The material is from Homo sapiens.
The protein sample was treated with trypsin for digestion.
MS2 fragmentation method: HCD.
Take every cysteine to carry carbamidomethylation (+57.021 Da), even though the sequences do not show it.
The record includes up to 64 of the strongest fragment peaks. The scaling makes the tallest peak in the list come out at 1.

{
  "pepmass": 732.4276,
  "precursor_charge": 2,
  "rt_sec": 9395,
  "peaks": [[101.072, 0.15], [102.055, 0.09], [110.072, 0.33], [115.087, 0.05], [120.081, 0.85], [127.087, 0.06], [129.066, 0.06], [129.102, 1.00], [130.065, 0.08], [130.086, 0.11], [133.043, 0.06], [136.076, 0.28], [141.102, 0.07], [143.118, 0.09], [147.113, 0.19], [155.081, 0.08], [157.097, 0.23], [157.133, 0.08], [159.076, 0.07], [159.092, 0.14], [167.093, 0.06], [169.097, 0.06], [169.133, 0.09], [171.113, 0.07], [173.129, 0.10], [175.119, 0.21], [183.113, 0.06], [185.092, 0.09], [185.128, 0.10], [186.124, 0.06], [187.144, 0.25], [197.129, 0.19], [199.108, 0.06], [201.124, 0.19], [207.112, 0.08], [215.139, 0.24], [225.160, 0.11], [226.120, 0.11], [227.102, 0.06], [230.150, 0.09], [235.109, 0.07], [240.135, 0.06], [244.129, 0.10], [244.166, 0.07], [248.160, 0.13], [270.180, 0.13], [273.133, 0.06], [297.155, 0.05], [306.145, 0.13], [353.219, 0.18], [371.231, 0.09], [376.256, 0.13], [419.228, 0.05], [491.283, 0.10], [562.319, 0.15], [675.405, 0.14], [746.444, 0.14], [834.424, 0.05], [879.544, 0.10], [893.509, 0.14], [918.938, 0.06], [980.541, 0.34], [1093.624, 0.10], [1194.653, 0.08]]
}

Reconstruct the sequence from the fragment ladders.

Since the precursor at m/z 732.4276 has charge 2+, its neutral mass is 1462.841 Da.

y ions: C-terminus first, starting mass water plus a proton (19.018):
y1 147.113: +128.095 = K
y2 248.160: +101.047 = T
y3 376.256: +128.096 = K
y4 491.283: +115.027 = D
y5 562.319: +71.036 = A
y6 675.405: +113.086 = L/I
y7 746.444: +71.039 = A
y8 893.509: +147.065 = F
y9 980.541: +87.032 = S
y10 1093.624: +113.083 = L/I
From the final y ion to the full peptide (MH+): 370.22 = a gap (residues unknown)

With a proton (1.007) as the starting point, the b ladder from the N-terminus reads:
b(n) 157.097: +156.090 = possibly R, or G + V
b(n) 270.180: +113.083 = L/I
b(n) 371.231: +101.051 = T

Reading, N- to C-terminus: (156.090 Da)LTLSFALADKTK (unresolved stretches are given as masses). L is written for L/I.

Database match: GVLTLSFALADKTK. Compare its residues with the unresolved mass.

The gap of 156.090 is GV, calculated 156.090.
Total: 1462.840 Da calculated, 1462.841 Da from the precursor.

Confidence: 99%
What each peak is: immonium F at 120.081; a2 at 129.102; y1-NH3 at 130.086; y1 at 147.113; b2 at 157.097; internal-AL-CO at 157.133; internal-LS-CO at 173.129; internal-LS-H2O at 183.113; internal-AL at 185.128; internal-LT-CO at 187.144; internal-LT-H2O at 197.129; internal-LS at 201.124; internal-SF-CO at 207.112; internal-LT at 215.139; y2-H2O at 230.150; internal-SF at 235.109; internal-DK at 244.129; y2 at 248.160; b3 at 270.180; internal-SFA at 306.145; b4-H2O at 353.219; b4 at 371.231; y3 at 376.256; internal-LSFA at 419.228; y4 at 491.283; y5 at 562.319; y6 at 675.405; y7 at 746.444; y8 at 893.509; y9 at 980.541; y10 at 1093.624